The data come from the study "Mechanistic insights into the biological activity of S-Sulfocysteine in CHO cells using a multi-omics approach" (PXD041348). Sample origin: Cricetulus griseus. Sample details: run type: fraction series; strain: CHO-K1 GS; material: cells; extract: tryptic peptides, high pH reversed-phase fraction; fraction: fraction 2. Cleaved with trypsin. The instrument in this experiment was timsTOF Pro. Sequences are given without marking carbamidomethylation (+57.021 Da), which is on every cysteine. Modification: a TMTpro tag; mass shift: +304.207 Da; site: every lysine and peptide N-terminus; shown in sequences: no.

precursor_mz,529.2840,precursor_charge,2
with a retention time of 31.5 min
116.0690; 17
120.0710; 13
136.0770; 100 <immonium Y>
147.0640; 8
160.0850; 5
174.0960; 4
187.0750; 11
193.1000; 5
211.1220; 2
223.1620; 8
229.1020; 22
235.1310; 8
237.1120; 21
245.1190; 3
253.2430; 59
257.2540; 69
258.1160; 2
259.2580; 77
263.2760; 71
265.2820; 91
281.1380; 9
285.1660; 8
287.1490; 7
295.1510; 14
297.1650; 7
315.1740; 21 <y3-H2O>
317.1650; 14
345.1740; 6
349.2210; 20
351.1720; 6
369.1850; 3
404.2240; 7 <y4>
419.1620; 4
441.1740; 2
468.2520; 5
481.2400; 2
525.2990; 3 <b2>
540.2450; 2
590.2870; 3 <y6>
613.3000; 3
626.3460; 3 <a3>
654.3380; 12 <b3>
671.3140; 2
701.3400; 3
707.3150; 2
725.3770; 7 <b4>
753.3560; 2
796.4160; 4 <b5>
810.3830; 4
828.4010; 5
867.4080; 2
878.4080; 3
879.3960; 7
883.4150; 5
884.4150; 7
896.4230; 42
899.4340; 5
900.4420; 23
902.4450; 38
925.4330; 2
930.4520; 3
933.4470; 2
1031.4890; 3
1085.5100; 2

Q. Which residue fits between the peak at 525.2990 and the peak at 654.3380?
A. The gap amounts to 129.0390; the matching residue is glutamate (E) at residue mass 129.0426.

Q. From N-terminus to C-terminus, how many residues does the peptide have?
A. 7 residues.

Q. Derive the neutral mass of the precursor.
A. 1056.553 Da, calculated as (m/z − 1.00728) × 2.

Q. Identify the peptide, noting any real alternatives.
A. YGEAASR [high, 95%]

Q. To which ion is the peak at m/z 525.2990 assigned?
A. The peak at m/z 525.2990 belongs to b2, i.e. the first 2 residues (YG), charge 1+.

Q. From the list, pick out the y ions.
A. y4 and y6.

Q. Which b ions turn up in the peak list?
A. b2, b3, b4 and b5.